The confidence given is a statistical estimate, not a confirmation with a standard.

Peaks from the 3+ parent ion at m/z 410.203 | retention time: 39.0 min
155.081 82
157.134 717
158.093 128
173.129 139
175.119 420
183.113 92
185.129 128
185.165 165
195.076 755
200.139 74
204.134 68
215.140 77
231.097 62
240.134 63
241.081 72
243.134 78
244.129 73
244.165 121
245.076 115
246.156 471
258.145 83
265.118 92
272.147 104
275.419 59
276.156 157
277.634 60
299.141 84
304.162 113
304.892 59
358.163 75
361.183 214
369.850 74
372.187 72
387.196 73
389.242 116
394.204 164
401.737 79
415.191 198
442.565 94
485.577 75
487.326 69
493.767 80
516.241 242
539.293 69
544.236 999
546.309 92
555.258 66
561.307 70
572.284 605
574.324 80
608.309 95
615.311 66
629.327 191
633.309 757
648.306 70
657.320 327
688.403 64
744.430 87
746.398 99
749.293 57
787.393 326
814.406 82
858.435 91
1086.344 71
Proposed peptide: REEEIYYAR 99%
PTMs: none | Chemical formula: C54H81N15O18 | Calculated mass: 1227.5884 Da | Bonds covered: 5 of 8 | Protein's organism: Aquifex aeolicus | Order not fixed by the main ion series: R1-E3
Assignments: 158.093: y1-NH3, 175.119: y1, 246.156: y2, 387.196: a3, 415.191: b3, 516.241: a4, 544.236: b4, 555.258: y4-NH3, 572.284: y4, 629.327: a5, 657.320: b5, 814.406: y6

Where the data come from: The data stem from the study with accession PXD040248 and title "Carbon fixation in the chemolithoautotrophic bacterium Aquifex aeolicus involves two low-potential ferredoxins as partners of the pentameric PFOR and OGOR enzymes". Source species: Aquifex aeolicus. Enzyme: trypsin. These are HCD spectra acquired on Q Exactive.